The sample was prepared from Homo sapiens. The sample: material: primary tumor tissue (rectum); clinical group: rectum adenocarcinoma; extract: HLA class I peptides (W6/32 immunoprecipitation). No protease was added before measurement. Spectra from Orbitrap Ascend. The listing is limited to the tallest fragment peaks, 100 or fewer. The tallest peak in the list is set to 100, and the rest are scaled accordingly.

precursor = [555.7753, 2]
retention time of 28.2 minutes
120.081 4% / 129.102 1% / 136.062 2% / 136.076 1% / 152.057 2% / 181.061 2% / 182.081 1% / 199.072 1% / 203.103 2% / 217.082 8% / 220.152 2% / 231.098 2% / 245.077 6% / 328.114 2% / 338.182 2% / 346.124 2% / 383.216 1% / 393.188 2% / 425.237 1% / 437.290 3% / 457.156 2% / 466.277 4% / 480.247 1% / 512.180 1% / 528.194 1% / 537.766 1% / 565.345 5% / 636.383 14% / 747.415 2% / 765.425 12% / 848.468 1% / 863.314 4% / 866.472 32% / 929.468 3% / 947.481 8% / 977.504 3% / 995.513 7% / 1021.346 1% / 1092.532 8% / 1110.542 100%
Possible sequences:
1. DETEAVKRY | firm, 99%
Mods: none
Intensity explained: 82%
Cleavages seen: 8 of 8
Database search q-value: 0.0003
Organism: Homo sapiens
Residues whose order the peaks leave open: none
Fragment ions:
| m/z | ion |
|---|---|
| 136.08 | Imm-Y |
| 182.08 | y1 |
| 203.10 | ET-CO internal |
| 217.08 | a2 |
| 231.10 | ET internal |
| 245.08 | b2 |
| 328.11 | b3-H2O |
| 338.18 | y2 |
| 346.12 | b3 |
| 383.22 | y6²⁺ |
| 457.16 | b4-H2O |
| 466.28 | y3 |
| 528.19 | b5-H2O |
| 565.35 | y4 |
| 636.38 | y5 |
| 747.42 | y6-H2O |
| 765.43 | y6 |
| 848.47 | y7-H2O |
| 866.47 | y7 |
| 929.47 | b8 |
| 977.50 | y8-H2O |
| 995.51 | y8 |
| 1110.54 | p |